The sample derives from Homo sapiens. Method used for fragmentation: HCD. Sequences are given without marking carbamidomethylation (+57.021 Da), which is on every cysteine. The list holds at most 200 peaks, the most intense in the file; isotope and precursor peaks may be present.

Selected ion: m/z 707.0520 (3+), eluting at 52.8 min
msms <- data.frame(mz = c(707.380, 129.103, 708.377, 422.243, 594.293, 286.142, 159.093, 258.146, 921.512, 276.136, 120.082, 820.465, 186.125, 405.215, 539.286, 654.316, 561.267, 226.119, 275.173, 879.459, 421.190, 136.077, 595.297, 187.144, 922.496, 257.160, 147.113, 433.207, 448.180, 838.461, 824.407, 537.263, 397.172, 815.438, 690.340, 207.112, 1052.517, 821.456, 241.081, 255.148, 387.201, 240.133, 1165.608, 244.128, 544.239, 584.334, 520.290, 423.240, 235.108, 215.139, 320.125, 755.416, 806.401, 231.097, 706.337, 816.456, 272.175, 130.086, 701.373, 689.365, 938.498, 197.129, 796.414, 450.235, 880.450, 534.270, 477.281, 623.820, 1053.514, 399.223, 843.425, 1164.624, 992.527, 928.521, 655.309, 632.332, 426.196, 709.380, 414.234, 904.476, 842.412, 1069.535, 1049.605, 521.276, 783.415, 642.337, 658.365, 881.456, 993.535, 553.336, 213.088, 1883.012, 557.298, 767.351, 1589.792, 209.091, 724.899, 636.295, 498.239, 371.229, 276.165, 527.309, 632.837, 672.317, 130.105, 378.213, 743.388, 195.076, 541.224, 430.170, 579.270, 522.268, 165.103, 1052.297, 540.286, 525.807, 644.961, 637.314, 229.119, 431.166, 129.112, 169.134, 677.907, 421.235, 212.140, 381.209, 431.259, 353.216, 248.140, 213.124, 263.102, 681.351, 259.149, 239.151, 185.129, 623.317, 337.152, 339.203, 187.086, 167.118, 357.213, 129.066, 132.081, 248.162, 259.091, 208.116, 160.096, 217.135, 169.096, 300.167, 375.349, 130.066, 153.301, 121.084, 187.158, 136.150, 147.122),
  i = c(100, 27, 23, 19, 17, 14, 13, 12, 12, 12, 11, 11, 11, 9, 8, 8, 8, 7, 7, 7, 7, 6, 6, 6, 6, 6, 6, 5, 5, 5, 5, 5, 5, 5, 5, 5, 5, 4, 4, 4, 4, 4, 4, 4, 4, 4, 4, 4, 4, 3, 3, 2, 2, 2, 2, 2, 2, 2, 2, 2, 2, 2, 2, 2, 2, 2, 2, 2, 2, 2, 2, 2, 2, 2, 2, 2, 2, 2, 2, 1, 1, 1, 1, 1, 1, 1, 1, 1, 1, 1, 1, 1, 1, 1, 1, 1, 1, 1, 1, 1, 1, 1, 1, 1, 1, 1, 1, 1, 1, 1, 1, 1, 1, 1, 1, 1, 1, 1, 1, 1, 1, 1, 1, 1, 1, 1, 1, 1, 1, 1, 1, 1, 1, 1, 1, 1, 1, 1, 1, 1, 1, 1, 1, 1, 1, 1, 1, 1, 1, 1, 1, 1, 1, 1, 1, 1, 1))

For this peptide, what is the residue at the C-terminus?
Residue: lysine (K).

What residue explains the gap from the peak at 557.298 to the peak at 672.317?
The peaks are 115.019 apart, matching aspartate (D) with residue mass 115.027.

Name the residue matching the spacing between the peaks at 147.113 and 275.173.
The residue matching the gap of 128.060 is glutamine (Q), residue mass 128.059.

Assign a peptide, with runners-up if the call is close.
EEGKIDGIIDKTIIGDFQK [0.99]

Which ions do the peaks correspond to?
immonium F at 120.082 | immonium F isotope at 121.084 | y1-H2O at 129.103 | y1-NH3 at 130.086 | y1 at 147.113 | internal GK at 186.125 | internal TI-CO at 187.144 | internal TI-H2O at 197.129 | internal TI at 215.139 | internal ID at 229.119 | a2 at 231.097 | internal DF-CO at 235.108 | b2-H2O at 241.081 | internal DK at 244.128 | internal FQ-CO at 248.140 | y2-H2O at 257.160 | y2-NH3 at 258.146 | b2 at 259.091 | y2-NH3 isotope at 259.149 | internal DF at 263.102 | y2 at 275.173 | internal FQ at 276.136 | internal IDG at 286.142 | internal GDF at 320.125 | internal KID at 357.213 | internal IDGI at 399.223 | y3-NH3 at 405.215 | internal GKID at 414.234 | y3 at 422.243 | b4-H2O at 426.196 | y4 at 537.263 | b5-H2O at 539.286 | b5-H2O isotope at 540.286 | b5 at 557.298 | y5 at 594.293 | y5 isotope at 595.297 | b6-H2O at 654.316 | b6-NH3 at 655.309 | b6 at 672.317 | y6-H2O at 689.365 | y6-NH3 at 690.340 | p-NH3(3+) at 701.373 | b15-NH3(2+) at 783.415 | y7 at 820.465 | b8-H2O at 824.407 | y15(2+) at 838.461 | b8 at 842.412 | y8-NH3 at 904.476 | y8 at 921.512 | y17-NH3(2+) at 922.496 | b9-NH3 at 938.498 | y9 at 1049.605 | b10-H2O at 1052.517 | b10-H2O isotope at 1053.514 | y10 at 1164.624

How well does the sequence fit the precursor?
Referenced to the computed m/z of 707.0476, the error is +6.3 ppm.